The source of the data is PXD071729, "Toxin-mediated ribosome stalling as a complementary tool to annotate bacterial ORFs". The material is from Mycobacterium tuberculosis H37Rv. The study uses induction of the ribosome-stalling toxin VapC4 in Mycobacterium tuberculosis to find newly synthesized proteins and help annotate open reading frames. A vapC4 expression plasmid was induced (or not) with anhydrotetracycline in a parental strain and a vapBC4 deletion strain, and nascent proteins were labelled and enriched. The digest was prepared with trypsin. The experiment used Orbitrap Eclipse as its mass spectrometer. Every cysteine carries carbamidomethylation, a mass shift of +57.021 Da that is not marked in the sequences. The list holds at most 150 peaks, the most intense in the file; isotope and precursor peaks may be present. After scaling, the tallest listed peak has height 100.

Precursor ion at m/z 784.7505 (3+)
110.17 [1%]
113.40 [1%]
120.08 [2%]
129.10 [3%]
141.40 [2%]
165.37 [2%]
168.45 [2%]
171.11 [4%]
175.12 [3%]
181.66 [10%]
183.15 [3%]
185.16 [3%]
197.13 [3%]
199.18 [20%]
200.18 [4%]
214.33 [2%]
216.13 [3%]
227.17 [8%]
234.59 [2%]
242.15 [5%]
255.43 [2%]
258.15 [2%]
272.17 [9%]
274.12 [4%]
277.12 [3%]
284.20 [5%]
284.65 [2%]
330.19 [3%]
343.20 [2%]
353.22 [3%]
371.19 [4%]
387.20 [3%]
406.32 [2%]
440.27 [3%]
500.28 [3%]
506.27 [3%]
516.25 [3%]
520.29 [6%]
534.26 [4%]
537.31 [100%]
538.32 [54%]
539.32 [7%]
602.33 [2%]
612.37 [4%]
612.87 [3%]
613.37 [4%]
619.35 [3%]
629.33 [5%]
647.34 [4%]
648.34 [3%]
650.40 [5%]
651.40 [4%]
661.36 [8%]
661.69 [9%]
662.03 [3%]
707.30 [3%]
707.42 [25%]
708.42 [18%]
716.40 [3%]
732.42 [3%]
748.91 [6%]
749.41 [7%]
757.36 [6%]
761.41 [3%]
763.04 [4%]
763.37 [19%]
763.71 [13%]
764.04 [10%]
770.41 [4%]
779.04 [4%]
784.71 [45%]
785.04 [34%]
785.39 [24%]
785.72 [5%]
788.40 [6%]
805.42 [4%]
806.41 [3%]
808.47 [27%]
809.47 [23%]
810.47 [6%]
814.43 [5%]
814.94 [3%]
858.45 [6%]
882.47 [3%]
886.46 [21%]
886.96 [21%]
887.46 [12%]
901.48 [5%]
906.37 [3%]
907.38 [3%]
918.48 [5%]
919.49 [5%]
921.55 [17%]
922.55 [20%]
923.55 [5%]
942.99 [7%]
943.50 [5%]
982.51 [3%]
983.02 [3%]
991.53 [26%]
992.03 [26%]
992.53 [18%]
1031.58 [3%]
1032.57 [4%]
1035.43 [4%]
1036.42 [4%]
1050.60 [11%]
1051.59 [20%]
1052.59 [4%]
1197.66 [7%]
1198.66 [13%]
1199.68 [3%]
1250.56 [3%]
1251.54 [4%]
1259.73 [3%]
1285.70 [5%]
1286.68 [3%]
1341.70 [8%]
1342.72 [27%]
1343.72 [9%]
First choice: LGAEPIGSMGTDTPVAVLSQRPR
Assignment confidence: high, 90%
Mods: none; Chemical formula: C100H170N30O33S; Theoretical neutral mass: 2351.2267 Da; Share of listed intensity explained: 27%; Protein match: Glutamate synthase [NADPH] large chain (gltB, P96218); Protein's organism: Mycobacterium tuberculosis; Neutral mass: 2351.230 Da
Labelled peaks:
y1 +R	175.12
y2 +P	272.17
y11++	612.37
y14++ +GTD	748.91
y15++ +M	814.43
y17++ +GS	886.46
y18++ +I	942.99
y19++ +P	991.53
b2 +LG	171.11
b3 +A	242.15
b4 +E	371.19
y4-H2O	538.32
y12-NH3++	661.36
y15-H2O++	805.42
y19-H2O++	982.51
a4	343.20
y4-H2O isotope	539.32
y11++ isotope	612.87
y11++ 2nd isotope	613.37
y14++ isotope	749.41
y15++ isotope	814.94
y17++ isotope	886.96
y17++ 2nd isotope	887.46
y18++ isotope	943.50
y19-H2O++ isotope	983.02
y19++ isotope	992.03
y19++ 2nd isotope	992.53
Probably co-isolated: LLGSFELTGIPPAPR (2+), giving b2 227.17, b3 284.20, y5 537.31, b6 647.34, y6 650.40, y7 707.42, y8 808.47, y9 921.55, b10 1031.58, y10 1050.60, y11 1197.66